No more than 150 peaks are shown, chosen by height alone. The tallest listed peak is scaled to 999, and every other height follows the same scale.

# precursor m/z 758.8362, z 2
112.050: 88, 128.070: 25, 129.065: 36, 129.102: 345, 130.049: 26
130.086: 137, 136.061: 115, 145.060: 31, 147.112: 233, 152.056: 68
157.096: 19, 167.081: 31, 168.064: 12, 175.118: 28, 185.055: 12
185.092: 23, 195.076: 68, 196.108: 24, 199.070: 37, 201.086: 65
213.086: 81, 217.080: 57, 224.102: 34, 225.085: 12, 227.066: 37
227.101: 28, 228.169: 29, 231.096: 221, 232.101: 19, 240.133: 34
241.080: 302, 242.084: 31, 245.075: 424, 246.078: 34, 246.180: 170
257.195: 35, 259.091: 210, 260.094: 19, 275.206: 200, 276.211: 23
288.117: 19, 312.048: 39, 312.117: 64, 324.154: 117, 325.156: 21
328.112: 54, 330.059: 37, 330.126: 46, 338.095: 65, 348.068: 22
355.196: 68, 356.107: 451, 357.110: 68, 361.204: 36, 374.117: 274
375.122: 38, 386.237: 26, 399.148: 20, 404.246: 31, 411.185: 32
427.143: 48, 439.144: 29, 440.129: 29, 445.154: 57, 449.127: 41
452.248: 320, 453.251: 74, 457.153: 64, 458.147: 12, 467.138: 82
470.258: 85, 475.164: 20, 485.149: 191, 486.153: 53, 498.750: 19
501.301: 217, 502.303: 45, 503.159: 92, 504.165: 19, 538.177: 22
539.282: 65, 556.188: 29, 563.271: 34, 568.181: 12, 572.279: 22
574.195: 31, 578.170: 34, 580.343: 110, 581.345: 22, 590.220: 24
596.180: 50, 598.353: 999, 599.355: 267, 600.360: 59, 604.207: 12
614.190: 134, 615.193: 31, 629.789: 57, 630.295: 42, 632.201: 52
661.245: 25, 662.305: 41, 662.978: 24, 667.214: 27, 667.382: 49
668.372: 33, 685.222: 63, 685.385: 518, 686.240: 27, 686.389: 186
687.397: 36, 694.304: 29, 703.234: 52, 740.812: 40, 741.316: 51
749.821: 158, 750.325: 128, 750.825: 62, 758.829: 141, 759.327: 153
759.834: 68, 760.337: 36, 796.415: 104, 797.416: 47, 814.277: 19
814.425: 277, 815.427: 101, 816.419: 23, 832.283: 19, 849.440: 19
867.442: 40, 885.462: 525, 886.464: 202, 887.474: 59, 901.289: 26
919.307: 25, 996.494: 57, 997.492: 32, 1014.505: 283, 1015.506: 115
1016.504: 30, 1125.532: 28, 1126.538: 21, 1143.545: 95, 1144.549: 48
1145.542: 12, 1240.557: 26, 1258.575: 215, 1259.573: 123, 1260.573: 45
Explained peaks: y1-H2O 129.102; y1-NH3 130.086; y1 147.112; int SP-CO 157.096; int SP-H2O 167.081; int SP 185.092; int ES-H2O 199.070; int EA 201.086; int ES 217.080; int ED-H2O 227.066; int PE 227.101; a2 231.096; a2+i 232.101; b2-H2O 241.080; b2-H2O+i 242.084; int ED 245.075; int ED+i 246.078; y2-H2O 257.195; b2 259.091; b2+i 260.094; y2 275.206; y2+i 276.211; int AES 288.117; int EEA-H2O 312.117; int PPE 324.154; int PPE+i 325.156; int EEA 330.126; int PEK 355.196; b3-H2O 356.107; b3-H2O+i 357.110; b3 374.117; b3+i 375.122; y3-H2O 386.237; y3 404.246; int ESPP 411.185; int DEEA 445.154; int PPEK 452.248; int PPEK+i 453.251; a4 475.164; b4-H2O 485.149; b4-H2O+i 486.153; y9-H2O²⁺ 498.750; y4 501.301; y4+i 502.303; b4 503.159; b4+i 504.165; y10-H2O²⁺ 563.271; y10²⁺ 572.279; y5-H2O 580.343; y5-H2O+i 581.345; y5 598.353; y5+i 599.355; y5+2i 600.360; a5 604.207; b5-H2O 614.190; b5-H2O+i 615.193; y11²⁺ 629.789; y11²⁺+i 630.295; b5 632.201; b6-H2O 685.222; y6 685.385; y6+i 686.389; y6+2i 687.397; y12²⁺ 694.304; b6 703.234; p-H2O²⁺ 749.821; p-H2O²⁺+i 750.325; p-H2O²⁺+2i 750.825; p²⁺ 758.829; p²⁺+i 759.327; p²⁺+2i 759.834; p²⁺+3i 760.337; y7-H2O 796.415; y7-H2O+i 797.416; y7 814.425; y7+i 815.427; b7 832.283; y8 885.462; y8+i 886.464; y8+2i 887.474; b8 919.307; y9-H2O 996.494; y9-H2O+i 997.492; y9 1014.505; y9+i 1015.506; y9+2i 1016.504; y10-H2O 1125.532; y10-H2O+i 1126.538; y10 1143.545; y10+i 1144.549; y11-H2O 1240.557; y11 1258.575; y11+i 1259.573; y11+2i 1260.573
Possible peptides:
* EEDEEAESPPEKK - 0.99
Modified residues: none
Chemical formula: C62H97N15O29
Matched intensity: 83%
Cleavages seen: 12 of 12
Observed mass: 1515.658 Da
Stretches of unproven order: none

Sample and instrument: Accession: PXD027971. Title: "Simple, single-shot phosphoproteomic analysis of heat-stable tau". Organisms in this study: Macaca mulatta and Rattus norvegicus. Proteins were digested with trypsin. Acquisition instrument: Q Exactive.